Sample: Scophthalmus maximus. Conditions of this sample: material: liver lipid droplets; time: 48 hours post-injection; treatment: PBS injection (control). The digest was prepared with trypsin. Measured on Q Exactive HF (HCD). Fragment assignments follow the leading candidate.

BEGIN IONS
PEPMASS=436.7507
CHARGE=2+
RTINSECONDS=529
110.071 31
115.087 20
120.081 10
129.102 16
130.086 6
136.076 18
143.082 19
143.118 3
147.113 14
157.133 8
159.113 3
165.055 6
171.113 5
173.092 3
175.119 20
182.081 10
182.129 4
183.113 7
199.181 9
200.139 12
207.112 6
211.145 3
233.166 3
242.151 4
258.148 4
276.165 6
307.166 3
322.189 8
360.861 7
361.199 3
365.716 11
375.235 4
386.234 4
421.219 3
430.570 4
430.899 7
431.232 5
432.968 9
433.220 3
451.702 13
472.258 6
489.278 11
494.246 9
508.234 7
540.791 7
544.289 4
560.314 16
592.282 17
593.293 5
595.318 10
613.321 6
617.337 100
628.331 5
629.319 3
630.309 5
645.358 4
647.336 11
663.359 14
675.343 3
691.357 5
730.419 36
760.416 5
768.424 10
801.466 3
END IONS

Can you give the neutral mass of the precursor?
871.487 Da, found by subtracting 1.00728 from the m/z and multiplying the difference by 2.

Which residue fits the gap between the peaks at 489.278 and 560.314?
They sit 71.036 apart, and that matches alanine (A) (residue mass 71.037).

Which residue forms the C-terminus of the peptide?
Arginine [R].

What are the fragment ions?
a2 = 115.087 | b2 = 143.082 | y1 = 175.119 | int. ALG = 242.151 | y2 = 276.165 | y7²⁺ = 365.716 | y3 = 375.235 | y4 = 489.278 | y5 = 560.314 | y6 = 617.337 | y7 = 730.419 | y8 = 801.466

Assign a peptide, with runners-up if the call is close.
AALGANVTR, probability 0.99

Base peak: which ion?
Peak at m/z 617.337, assigned y6: the last 6 residues (GANVTR), charge 1+.

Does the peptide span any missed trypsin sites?
The peptide contains none.